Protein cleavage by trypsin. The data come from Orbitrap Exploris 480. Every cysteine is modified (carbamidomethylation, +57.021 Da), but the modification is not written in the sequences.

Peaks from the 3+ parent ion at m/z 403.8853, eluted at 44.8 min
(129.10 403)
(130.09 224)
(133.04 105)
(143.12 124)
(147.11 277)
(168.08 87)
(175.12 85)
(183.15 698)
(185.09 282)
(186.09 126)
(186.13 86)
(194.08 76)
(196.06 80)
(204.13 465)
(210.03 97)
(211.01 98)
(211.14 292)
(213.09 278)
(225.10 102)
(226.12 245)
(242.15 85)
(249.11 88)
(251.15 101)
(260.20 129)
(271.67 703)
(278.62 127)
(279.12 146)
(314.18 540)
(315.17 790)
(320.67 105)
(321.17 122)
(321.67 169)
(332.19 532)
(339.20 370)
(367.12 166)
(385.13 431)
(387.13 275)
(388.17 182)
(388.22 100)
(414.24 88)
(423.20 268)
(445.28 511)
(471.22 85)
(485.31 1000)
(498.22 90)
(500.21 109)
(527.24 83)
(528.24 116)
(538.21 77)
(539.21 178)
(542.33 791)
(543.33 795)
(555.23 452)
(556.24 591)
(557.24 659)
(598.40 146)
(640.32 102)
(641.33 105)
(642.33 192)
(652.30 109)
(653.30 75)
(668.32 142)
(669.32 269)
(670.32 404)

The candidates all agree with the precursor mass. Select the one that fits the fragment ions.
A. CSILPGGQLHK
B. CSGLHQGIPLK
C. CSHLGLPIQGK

C.

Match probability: 99%
Fragment matches: 129.10 is y1-H2O, 130.09 is y1-NH3, 133.04 is a1, 147.11 is y1, 186.13 is y2-H2O, 204.13 is y2, 271.67 is y5++, 314.18 is y3-H2O, 315.17 is y3-NH3, 332.19 is y3, 339.20 is int PIQ, 367.12 is b3-H2O, 385.13 is b3, 445.28 is y4, 498.22 is b4, 527.24 is a5, 542.33 is y5, 555.23 is b5, 640.32 is a6, 668.32 is b6